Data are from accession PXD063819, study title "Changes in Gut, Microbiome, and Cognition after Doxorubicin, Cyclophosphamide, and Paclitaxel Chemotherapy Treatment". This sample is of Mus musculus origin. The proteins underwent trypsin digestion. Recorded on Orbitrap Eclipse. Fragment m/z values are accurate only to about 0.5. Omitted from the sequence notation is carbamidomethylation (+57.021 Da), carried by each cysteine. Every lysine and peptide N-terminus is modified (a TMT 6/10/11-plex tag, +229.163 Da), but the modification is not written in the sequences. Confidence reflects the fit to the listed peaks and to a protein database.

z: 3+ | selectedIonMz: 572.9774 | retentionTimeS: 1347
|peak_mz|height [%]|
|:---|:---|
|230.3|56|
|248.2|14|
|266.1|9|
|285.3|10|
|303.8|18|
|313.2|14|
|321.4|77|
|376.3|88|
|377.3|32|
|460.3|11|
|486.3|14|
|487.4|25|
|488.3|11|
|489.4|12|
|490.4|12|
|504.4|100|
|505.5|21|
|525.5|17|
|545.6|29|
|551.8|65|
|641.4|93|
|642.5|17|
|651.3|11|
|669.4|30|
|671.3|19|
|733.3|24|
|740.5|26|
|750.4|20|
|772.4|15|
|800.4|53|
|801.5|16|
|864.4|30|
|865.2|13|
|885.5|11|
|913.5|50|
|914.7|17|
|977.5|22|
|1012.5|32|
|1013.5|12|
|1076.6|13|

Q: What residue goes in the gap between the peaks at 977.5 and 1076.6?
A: Observed 99.1, residue mass 99.1, matched to valine (V).

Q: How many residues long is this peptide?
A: The peptide has 11 residues.

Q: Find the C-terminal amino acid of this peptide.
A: Lysine, symbol K.

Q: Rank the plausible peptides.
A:
1. M[Oxidation]PDGSMLVHQK	fairly confident, 95%

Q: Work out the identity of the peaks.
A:
* 285.3 = y5^3
* 321.4 = y3^2
* 376.3 = y1
* 377.3 = y1+i
* 486.3 = y2-H2O
* 487.4 = y2-NH3
* 488.3 = y2-NH3+i
* 489.4 = b7^2
* 504.4 = y2
* 505.5 = y2+i
* 641.4 = y3
* 642.5 = y3+i
* 671.3 = b10^2 or y10^2
* 733.3 = b5
* 740.5 = y4
* 864.4 = b6
* 865.2 = b6+i
* 977.5 = b7
* 1076.6 = b8

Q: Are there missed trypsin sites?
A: Zero.

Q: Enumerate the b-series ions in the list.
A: b5, b6, b7 and b8.

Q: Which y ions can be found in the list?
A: y1, y2, y3, y4 and y5.

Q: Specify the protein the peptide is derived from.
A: Mucin-2 (Fcgbp, E9Q9C6), residues 2511 to 2521 (not unique: other genes encoding it, 1).